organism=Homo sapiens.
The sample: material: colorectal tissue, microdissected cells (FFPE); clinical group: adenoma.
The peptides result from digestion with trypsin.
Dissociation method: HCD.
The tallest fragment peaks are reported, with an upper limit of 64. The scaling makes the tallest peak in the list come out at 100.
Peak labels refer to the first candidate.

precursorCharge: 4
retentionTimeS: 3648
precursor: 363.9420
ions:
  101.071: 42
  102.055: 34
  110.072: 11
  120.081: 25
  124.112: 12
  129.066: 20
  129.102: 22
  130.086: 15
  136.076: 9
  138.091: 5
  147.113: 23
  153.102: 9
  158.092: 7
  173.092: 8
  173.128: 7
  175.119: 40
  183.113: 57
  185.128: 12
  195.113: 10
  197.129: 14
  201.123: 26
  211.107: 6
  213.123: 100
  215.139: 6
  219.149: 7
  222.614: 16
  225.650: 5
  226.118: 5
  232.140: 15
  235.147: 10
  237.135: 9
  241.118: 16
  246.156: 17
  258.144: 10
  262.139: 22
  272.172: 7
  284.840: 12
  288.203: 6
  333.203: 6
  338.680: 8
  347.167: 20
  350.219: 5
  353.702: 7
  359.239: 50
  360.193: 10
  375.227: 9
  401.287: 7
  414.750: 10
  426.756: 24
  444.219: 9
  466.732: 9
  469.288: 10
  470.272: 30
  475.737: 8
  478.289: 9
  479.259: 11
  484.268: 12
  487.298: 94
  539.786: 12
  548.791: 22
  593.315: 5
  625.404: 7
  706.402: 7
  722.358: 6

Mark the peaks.
y1 = 147.113, y2 = 262.139, y3 = 375.227, y5^3 = 195.113, y7^2 = 426.756, y7^3 = 284.840, y8^2 = 484.268, y9^2 = 548.791, b2 = 129.066, y1-H2O = 129.102, y1-NH3 = 130.086, y9-H2O^2 = 539.786, a2 = 101.071, int. LRAH = 478.289, imm. E = 102.055, imm. H = 110.072

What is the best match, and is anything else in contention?
GAEVEDLRAHIDK - 0.99
Probable second peptide in the scan: VHIEIGPDGR, 3+, precursor 364.87. Ions: y1 = 175.119, y2 = 232.140, b2 = 237.135, y3 = 347.167, b3 = 350.219, y4 = 444.219, b4 = 479.259